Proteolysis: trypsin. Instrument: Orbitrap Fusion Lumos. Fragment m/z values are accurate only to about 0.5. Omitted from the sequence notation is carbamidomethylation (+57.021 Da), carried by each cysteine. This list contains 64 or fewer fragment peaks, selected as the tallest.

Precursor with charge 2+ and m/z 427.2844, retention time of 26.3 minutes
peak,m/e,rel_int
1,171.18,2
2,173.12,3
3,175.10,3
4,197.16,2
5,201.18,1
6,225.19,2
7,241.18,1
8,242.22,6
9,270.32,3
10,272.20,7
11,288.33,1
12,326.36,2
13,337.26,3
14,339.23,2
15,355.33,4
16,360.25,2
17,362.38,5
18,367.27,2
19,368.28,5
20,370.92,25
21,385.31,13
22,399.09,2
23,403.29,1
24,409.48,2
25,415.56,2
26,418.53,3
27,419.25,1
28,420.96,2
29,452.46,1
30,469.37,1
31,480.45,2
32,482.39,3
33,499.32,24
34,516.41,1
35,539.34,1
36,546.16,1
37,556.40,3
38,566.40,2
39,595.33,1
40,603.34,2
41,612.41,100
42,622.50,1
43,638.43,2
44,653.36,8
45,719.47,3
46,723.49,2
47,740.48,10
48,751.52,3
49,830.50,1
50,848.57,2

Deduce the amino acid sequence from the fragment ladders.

The precursor is at m/z 427.2844, its charge is 2+, and its neutral mass is 852.554 Da.

y ladder from the C-terminus, baseline water + proton = 19.018:
y1 175.10: +156.08 = R
y3 385.31: +210.21 = a gap, perhaps L/I + P
y4 499.32: +114.01 = N
y5 612.41: +113.09 = L/I
y6 740.48: +128.07 = K/Q
From the last y ion up to MH+: 113.08 = L/I

The b ions, taken from the N-terminus, build up from a proton (1.007):
b2 242.22: +241.21 = a gap, perhaps K/Q + L/I
b3 355.33: +113.11 = L/I
b5 566.40: +211.07 = a gap, perhaps N + P
Subtracting water and the last b ion from MH+: 269.15 = a gap, perhaps L/I + R

The complement of y 385.31 lies 97.14 from b 566.40: P
The complement of y 175.10 lies 113.07 from b 566.40: L/I

The sequence assigned to this spectrum is LKLNPIR, and its computed mass is 852.555 Da. The masses do not tell L from I or K from Q, so that choice is not read from the ladders.

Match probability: 99%
Labelled peaks:
y1	175.10
y3	385.31
y4	499.32
y5	612.41
y6	740.48
y6++	370.92
b2	242.22
b3	355.33
b5	566.40
y2-H2O	270.32
y3-NH3	368.28
y4-NH3	482.39
b2-NH3	225.19
b3-H2O	337.26
precursor-H2O++	418.53